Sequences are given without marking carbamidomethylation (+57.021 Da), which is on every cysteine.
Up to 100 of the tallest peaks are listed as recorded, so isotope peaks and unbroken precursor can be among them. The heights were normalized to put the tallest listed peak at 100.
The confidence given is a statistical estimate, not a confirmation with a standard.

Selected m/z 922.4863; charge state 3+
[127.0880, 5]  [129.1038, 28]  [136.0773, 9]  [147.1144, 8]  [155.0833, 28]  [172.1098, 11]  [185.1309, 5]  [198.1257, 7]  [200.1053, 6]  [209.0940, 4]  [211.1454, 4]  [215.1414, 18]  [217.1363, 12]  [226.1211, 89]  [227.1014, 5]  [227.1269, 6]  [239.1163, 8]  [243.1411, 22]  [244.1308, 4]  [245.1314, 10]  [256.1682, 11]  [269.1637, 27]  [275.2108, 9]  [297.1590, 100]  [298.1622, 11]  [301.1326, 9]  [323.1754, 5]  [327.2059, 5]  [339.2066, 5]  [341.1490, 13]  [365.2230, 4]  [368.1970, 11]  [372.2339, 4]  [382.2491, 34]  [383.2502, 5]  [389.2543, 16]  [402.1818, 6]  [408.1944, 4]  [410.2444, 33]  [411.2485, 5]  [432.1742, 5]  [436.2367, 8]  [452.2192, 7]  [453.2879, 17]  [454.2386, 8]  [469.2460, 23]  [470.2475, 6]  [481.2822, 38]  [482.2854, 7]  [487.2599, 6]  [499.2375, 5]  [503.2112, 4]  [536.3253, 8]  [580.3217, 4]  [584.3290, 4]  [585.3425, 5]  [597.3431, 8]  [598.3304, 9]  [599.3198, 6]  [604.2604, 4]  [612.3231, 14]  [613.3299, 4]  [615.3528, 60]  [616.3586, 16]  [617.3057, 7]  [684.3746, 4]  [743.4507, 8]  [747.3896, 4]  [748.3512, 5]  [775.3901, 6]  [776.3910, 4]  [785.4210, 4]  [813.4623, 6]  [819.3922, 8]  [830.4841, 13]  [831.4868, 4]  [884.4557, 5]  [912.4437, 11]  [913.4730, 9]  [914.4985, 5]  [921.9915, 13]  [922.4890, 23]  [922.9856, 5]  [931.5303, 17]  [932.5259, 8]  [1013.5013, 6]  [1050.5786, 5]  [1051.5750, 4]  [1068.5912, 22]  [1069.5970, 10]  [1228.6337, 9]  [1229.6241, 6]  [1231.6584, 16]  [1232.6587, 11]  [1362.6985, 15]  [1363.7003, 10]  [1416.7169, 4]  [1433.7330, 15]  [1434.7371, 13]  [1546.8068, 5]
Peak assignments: 147.1144 (y(1) +K) | 275.2108 (y(2) +K) | 389.2543 (y(3) +N) | 615.3528 (y(5) +PE) | 743.4507 (y(6) +K) | 830.4841 (y(7) +S) | 931.5303 (y(8) +T) | 1068.5912 (y(9) +H) | 1231.6584 (y(10) +Y) | 1362.6985 (y(11) +M) | 1433.7330 (y(12) +A) | 129.1038 (y(1)-H2O) | 597.3431 (y(5)-H2O) | 598.3304 (y(5)-NH3) | 813.4623 (y(7)-NH3) | 914.4985 (y(8)-NH3) | 1050.5786 (y(9)-H2O) | 1416.7169 (y(12)-NH3) | 913.4730 (y(17)-NH3++) | 922.4890 (p+++) | 200.1053 (GAA internal) | 226.1211 (PGA internal) | 256.1682 (AAL internal) | 297.1590 (PGAA internal) | 327.2059 (AALA internal) | 339.2066 (LPGA internal) | 341.1490 (PEN internal) | 402.1818 (YHT internal) | 408.1944 (M(ox)IF internal) | 410.2444 (PGAAL internal) | 432.1742 (MYH internal) | 454.2386 (HTSK internal) | 469.2460 (KPEN internal) | 481.2822 (PGAALA internal) | 503.2112 (AMYH internal) | 136.0773 (immonium Y) | 227.1269 (PGA internal 13C) | 298.1622 (PGAA internal 13C) | 411.2485 (PGAAL internal 13C) | 470.2475 (KPEN internal 13C) | 482.2854 (PGAALA internal 13C) | 616.3586 (y(5) 13C) | 831.4868 (y(7) 13C) | 932.5259 (y(8) 13C) | 1051.5750 (y(9)-H2O 13C) | 1069.5970 (y(9) 13C) | 1232.6587 (y(10) 13C) | 1363.7003 (y(11) 13C) | 1434.7371 (y(12) 13C)
Hits:
- FVVM(ox)IFGLPGAALAMYHTSKPENKK: high, 99%
Elemental formula: C128H201N31O33S2 | Calculated monoisotopic mass: 2764.4445 Da | Precursor mass error: -2.7 ppm | Explained intensity: 64% | Precursor neutral mass: 2764.437 Da

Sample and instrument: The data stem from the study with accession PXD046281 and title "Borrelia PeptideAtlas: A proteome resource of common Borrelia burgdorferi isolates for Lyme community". In terms of species, the sample is from Borreliella burgdorferi. Experimental condition: strain: B31; time: stationary phase; method: Q Exactive.